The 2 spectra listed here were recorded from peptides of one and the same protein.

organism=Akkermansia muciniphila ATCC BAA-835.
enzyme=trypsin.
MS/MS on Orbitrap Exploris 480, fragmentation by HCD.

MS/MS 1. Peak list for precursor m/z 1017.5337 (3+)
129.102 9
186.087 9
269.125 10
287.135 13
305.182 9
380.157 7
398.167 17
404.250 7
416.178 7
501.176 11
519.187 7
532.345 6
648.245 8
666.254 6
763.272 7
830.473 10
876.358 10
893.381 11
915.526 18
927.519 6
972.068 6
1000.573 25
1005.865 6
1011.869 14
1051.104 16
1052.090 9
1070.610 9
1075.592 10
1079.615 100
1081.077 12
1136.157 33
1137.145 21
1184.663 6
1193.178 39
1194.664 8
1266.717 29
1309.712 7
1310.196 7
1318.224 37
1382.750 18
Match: GGATECFNLGTGLGLSVREILETAEKVTGK (99%)
Peak labels:
129.102 9 y1-H2O
186.087 9 b3
269.125 10 b4-H2O
287.135 13 b4
305.182 9 y3
380.157 7 unassigned
398.167 17 b5-H2O
404.250 7 y4
416.178 7 b5
501.176 11 b6-H2O
519.187 7 b6
532.345 6 y5
648.245 8 b7-H2O
666.254 6 b7
763.272 7 b8-NH3
830.473 10 y15++
876.358 10 b9-NH3
893.381 11 b9
915.526 18 y17++
927.519 6 unassigned
972.068 6 y18++
1000.573 25 y19++
1005.865 6 unassigned
1011.869 14 prec-NH3+++
1051.104 16 y20++
1052.090 9 unassigned
1070.610 9 y21-H2O++
1075.592 10 y10
1079.615 100 y21++
1081.077 12 unassigned
1136.157 33 y22++
1137.145 21 unassigned
1184.663 6 y23-NH3++
1193.178 39 y23++
1194.664 8 unassigned
1266.717 29 y24++
1309.712 7 y25-NH3++
1310.196 7 unassigned
1318.224 37 y25++
1382.750 18 y26++

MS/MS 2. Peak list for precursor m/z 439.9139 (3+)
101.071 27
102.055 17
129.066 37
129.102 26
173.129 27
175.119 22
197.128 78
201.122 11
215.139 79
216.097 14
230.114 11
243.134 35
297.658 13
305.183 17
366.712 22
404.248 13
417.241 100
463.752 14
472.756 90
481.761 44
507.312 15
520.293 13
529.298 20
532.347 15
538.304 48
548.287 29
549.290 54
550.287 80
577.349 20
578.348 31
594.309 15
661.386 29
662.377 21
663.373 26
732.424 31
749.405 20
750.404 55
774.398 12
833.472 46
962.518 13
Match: EILETAEKVTGK (99%)
Peak labels:
101.071 27 unassigned
102.055 17 a1
129.066 37 unassigned
129.102 26 y1-H2O
173.129 27 int. VT-CO
175.119 22 unassigned
197.128 78 unassigned
201.122 11 int. VT
215.139 79 a2
216.097 14 unassigned
230.114 11 unassigned
243.134 35 b2
297.658 13 unassigned
305.183 17 y3
366.712 22 y7++
404.248 13 y4
417.241 100 y8++
463.752 14 unassigned
472.756 90 y9-H2O++
481.761 44 y9++
507.312 15 unassigned
520.293 13 unassigned
529.298 20 y10-H2O++
532.347 15 y5
538.304 48 y10++
548.287 29 unassigned
549.290 54 b10-NH3++
550.287 80 unassigned
577.349 20 unassigned
578.348 31 unassigned
594.309 15 unassigned
661.386 29 y6
662.377 21 unassigned
663.373 26 unassigned
732.424 31 y7
749.405 20 unassigned
750.404 55 unassigned
774.398 12 unassigned
833.472 46 y8
962.518 13 y9

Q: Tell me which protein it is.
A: UDP-glucose 4-epimerase (Amuc_1125, B2UR66).

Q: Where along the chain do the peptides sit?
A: GGATECFNLGTGLGLSVREILETAEKVTGK (244-273), EILETAEKVTGK (262-273).

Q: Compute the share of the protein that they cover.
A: Residue count: 30 covered of 329 total (9%).